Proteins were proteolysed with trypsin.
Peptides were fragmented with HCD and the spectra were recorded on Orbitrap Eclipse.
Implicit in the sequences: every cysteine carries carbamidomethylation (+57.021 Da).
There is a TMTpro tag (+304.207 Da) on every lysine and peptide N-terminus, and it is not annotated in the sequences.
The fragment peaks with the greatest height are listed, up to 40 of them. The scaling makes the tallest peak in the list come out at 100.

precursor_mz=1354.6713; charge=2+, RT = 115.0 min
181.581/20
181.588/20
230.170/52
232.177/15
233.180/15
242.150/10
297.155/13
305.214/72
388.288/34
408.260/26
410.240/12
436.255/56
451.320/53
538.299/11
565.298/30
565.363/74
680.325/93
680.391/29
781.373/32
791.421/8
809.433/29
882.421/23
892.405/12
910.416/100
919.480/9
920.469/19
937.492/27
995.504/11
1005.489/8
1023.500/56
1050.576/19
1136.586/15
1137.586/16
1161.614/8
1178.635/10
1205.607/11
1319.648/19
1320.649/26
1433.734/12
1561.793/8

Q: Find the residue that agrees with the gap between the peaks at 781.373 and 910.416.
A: Gap: 129.043 | Match: glutamate (E) | Residue mass: 129.043

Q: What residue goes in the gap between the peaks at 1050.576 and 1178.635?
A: With a residue mass of 128.059, glutamine (Q) matches the gap of 128.059.

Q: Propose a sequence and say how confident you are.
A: MEDTELLS(+79.97)NIQIQEDNK
Certainty: near certain, 99%

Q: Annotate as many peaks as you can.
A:
| m/z | ion |
|---|---|
| 242.150 | int IQ |
| 305.214 | intact tag |
| 408.260 | a1+ |
| 436.255 | b1+ |
| 451.320 | y1+ |
| 565.298 | b2+ |
| 565.363 | y2+ |
| 680.325 | b3+ |
| 680.391 | y3+ |
| 781.373 | b4+ |
| 791.421 | y4-H2O+ |
| 809.433 | y4+ |
| 882.421 | a5+ |
| 892.405 | b5-H2O+ |
| 910.416 | b5+ |
| 919.480 | y5-H2O+ |
| 920.469 | y5-NH3+ |
| 937.492 | y5+ |
| 995.504 | a6+ |
| 1005.489 | b6-H2O+ |
| 1023.500 | b6+ |
| 1050.576 | y6+ |
| 1136.586 | b7+ |
| 1137.586 | b7+ isotope |
| 1161.614 | y7-NH3+ |
| 1178.635 | y7+ |
| 1205.607 | b8-H3PO4+ |
| 1319.648 | b9-H3PO4+ |
| 1320.649 | b9-H3PO4+ isotope |